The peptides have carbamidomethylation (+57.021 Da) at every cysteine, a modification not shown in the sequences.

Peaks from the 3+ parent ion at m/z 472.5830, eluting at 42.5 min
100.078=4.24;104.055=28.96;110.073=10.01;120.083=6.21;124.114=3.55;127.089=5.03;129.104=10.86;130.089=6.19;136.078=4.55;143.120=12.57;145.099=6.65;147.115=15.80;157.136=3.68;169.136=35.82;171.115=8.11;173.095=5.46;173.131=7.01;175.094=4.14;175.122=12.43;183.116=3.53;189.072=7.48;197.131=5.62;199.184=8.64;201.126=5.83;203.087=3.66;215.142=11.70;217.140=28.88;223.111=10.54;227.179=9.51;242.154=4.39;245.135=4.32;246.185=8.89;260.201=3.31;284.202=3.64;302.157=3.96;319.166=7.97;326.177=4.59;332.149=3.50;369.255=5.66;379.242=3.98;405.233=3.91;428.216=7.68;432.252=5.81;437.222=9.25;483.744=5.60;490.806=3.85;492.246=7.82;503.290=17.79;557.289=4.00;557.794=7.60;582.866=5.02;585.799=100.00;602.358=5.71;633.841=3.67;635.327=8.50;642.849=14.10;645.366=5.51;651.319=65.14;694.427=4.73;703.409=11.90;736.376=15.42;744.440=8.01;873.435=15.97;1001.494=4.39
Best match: MGLLQHTTEVMR
Posterior probability: 0.99
Mods: none; Error: +14.9 ppm; Matched intensity: 25%; From protein: HD domain-containing protein (BTBSAS_60087, A0A1D2L385); Location: 209-220; Protein's organism: Brochothrix thermosphacta; Precursor neutral mass: 1414.727 Da
Assigned peaks: 104.055 -> imm M; 110.073 -> imm H; 175.122 -> y1+; 189.072 -> b2+; 284.202 -> int. GLL; 302.157 -> b3+; 332.149 -> int. TTE; 405.233 -> y3+; 428.216 -> y7-H2O++; 437.222 -> y7++; 492.246 -> y8-H2O++; 557.794 -> y9++; 633.841 -> y11-H2O++; 635.327 -> y5+; 642.849 -> y11++; 736.376 -> y6+; 873.435 -> y7+; 1001.494 -> y8+
Likely interfering peptide: ELTVALGDK (2+), giving 147.115 -> y1+; 319.166 -> y3+; 432.252 -> y4+; 503.290 -> y5+; 602.358 -> y6+; 703.409 -> y7+

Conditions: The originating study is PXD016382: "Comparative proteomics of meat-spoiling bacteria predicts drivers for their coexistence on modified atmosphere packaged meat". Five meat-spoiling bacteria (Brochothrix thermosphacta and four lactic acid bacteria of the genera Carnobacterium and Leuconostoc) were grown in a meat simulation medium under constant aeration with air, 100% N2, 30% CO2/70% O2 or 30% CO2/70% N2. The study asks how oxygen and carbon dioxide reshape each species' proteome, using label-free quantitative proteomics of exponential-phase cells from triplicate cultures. Sample details: material: bacterial cells; medium: meat simulation medium; time: exponential growth phase. Digestion protease: trypsin. Instrument used: Q Exactive HF-X. Fragmentation used: HCD.